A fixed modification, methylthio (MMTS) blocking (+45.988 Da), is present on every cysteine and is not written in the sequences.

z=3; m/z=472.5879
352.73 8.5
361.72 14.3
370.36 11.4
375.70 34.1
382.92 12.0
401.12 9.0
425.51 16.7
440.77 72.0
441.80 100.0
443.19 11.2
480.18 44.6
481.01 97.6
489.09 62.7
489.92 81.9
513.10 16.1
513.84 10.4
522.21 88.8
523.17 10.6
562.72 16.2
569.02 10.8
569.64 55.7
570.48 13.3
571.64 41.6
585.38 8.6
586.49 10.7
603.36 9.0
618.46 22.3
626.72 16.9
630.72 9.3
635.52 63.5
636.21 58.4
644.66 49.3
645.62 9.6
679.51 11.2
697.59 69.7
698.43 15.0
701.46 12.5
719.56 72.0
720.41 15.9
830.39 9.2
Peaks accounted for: y5 = 618.46, y6 +T = 719.56, y8(2+) +EK = 489.09, y11(2+) +PAD = 630.72, b6 = 697.59, b9(2+) +TED = 522.21, b10(2+) +V = 571.64, b11(2+) +K = 635.52, b6-H2O = 679.51, b9-H2O(2+) = 513.10, b6 13C = 698.43, y6 13C = 720.41
Peptide call: RPADEKTEDVKK
Confidence: 99%
PTMs: none; Calculated mass: 1414.7416 Da; Matched intensity: 37%; Bonds covered: 7 of 11; Protein: Putative glutamic acid-rich protein (A0A7S5HG48); Species: Bemisia tabaci; Observed mass: 1414.742 Da

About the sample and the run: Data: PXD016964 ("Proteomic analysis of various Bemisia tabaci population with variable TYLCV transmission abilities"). Sampled organism(s): Bemisia tabaci. Conditions of this sample: material: whole adult insects; medium: cotton seedlings. Protein digestion was performed with trypsin. Data acquired on LTQ Orbitrap Velos. Fragments were measured at unit resolution, so match them within 0.5 m/z.